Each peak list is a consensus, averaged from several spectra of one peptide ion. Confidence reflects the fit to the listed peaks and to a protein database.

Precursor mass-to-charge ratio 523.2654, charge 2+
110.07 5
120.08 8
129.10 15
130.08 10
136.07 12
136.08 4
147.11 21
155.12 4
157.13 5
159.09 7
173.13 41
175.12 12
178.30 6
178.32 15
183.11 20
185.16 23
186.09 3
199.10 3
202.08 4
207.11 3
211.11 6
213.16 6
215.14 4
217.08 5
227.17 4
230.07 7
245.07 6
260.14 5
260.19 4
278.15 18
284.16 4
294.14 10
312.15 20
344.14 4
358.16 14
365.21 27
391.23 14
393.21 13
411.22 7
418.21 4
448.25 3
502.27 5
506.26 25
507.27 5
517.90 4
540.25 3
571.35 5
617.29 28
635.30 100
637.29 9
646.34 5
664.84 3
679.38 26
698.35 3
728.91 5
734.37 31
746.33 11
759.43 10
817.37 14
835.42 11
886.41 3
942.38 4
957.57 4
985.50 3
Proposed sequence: E[Glu->pyro-Glu]VTVEDLMK
Posterior probability: 0.99
Competing matches: none close
Modified residues: cyclisation to pyroglutamate on E1
Elemental formula: C45H76N10O16S
Theoretical neutral mass: 1044.5161 Da
Explained intensity: 55%
Protein: Pyruvate formate-lyase 1-activating enzyme (pflA, P0A9N4)
Protein positions: 50-58
Fragment ions: y1-H2O = 129.10; y1-NH3 = 130.08; y1 = 147.11; a2 = 183.11; b2 = 211.11; ED-CO internal = 217.08; ED internal = 245.07; y2-H2O = 260.14; y2 = 278.15; a3 = 284.16; b3-H2O = 294.14; b3 = 312.15; VED internal = 344.14; EDL internal = 358.16; y3 = 391.23; b4-H2O = 393.21; b4 = 411.22; y7²⁺ = 418.21; y4 = 506.26; b5 = 540.25; y5-H2O = 617.29; y5 = 635.30; y6 = 734.37; y7 = 835.42

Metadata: The origin of the sample is Escherichia coli. These are HCD spectra.